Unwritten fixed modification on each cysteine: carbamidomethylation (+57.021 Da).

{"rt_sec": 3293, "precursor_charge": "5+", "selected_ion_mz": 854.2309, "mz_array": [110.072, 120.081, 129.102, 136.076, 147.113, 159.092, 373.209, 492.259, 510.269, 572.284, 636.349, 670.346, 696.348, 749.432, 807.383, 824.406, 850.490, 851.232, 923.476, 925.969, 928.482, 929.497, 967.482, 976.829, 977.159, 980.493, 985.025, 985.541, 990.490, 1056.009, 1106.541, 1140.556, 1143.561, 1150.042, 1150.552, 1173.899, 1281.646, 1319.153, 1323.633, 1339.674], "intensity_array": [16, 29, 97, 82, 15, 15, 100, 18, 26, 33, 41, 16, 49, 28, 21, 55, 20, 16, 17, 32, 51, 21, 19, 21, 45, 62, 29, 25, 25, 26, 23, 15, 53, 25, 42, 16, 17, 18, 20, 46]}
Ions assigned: 147.113 y1 +K, 373.209 y3 +PE, 510.269 y4 +H, 696.348 y5 +W, 824.406 y6 +Q, 923.476 y7 +V, 980.493 y8 +G, 1143.561 y9 +Y, 572.284 y9^2, 1339.674 y11 +PV, 670.346 y11^2, 925.969 y15^2, 990.490 y16^2 +E, 1056.009 y17^2 +M, 1106.541 y18^2 +T, 1150.042 y19^2 +S, 977.159 y24^3, 636.349 b5, 749.432 b6 +L, 850.490 b7 +T, 1281.646 b11, 928.482 b16^2, 985.025 b17^2 +I, 1319.153 b23^2, 976.829 b25^3 +KY, 129.102 y1-18, 492.259 y4-18, 807.383 y6-17, 110.072 Imm-H, 120.081 Imm-F, 136.076 Imm-Y, 159.092 Imm-W, 1150.552 y19^2 iso1
Suggested sequence: KFFNVLTTNTDGKIEFISTMEGYKYPVYGVQWHPEK
Match probability: 99%
Molecular formula: C200H292N46O56S
Calculated mass: 4266.1136 Da
Precursor error: +1.1 ppm
Intensity explained: 90%
Cleavages seen: 21 of 35
Protein's organism: Homo sapiens
Observed mass: 4266.118 Da

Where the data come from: Taxonomy: Homo sapiens. Cleaved with trypsin. These are HCD spectra.